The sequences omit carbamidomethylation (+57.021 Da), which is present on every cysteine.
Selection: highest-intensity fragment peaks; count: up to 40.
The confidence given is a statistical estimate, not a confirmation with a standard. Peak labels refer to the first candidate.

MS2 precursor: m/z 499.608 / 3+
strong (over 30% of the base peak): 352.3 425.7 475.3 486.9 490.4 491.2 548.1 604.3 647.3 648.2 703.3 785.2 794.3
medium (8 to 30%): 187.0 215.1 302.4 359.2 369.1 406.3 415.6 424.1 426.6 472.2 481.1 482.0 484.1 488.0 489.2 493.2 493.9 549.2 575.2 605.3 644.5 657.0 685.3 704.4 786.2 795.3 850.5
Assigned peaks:
352.3	y6++
425.7	y7++
472.2	y4-NH3
475.3	y8++
489.2	y4
548.1	b4
549.2	b4 iso1
604.3	y5
605.3	y5 iso1
647.3	b5
648.2	b5 iso1
685.3	y6-H2O
703.3	y6
704.4	y6 iso1
794.3	b6
795.3	b6 iso1
850.5	y7
Peptide call: RFEDVFVDTLKK [90%]
Monoisotopic mass: 1495.8035 Da
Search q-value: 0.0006
Neutral mass: 1495.802 Da

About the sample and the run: Digestion enzyme: trypsin. Fragmentation was done with CID. MS2 resolution: low (0.5 m/z tolerance).